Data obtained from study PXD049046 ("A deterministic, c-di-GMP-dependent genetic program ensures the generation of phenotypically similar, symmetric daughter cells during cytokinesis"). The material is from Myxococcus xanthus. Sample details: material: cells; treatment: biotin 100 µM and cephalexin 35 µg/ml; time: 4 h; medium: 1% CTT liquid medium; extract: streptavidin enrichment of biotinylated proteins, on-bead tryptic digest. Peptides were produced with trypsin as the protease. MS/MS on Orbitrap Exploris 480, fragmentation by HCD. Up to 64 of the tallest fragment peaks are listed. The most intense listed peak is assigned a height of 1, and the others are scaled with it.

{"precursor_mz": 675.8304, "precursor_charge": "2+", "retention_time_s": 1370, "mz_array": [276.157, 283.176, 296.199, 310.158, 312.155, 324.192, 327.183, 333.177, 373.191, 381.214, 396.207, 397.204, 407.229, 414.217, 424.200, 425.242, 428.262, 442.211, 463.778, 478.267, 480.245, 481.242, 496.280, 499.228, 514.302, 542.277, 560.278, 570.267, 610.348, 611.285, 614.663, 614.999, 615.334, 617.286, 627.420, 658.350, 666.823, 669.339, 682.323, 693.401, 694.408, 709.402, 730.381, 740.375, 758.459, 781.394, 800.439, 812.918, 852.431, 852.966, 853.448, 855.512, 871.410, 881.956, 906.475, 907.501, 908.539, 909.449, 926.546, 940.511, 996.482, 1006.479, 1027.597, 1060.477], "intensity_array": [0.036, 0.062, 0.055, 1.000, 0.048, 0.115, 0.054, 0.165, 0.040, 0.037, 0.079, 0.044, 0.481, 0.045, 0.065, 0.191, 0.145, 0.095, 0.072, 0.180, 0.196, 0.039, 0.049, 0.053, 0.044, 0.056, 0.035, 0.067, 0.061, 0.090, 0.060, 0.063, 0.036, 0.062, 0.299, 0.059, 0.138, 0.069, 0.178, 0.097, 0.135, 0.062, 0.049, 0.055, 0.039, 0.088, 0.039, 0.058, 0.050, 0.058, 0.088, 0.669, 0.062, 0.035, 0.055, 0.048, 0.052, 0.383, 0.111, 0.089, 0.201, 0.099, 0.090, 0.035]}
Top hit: K[Biotin]SGAVAMFGEK (prob. 0.90)
Modified residues: biotinylation on K1
Share of listed intensity explained: 30%
Backbone bonds with an ion: 9 of 10
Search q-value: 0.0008
From protein: Alanine--tRNA ligase (alaS, Q1D084)
Position in protein: 658-668
Organism: Myxococcus xanthus
Order not shown by the fragments: E10-K11
Annotated peaks: 909.449 (y9); 996.482 (y10); 480.245 (y4); 682.323 (y6); 333.177 (y3); 666.823 (precursor-H2O^2+); 442.211 (b2); 611.285 (y5); 781.394 (y7); 669.339 (b5); 570.267 (b4); 424.200 (b2-H2O); 871.410 (b7); 542.277 (a4); 740.375 (b6); 327.183 (a1); 499.228 (b3); 852.431 (y8); 414.217 (a2); 373.191 (internal AVAM); 276.157 (y2)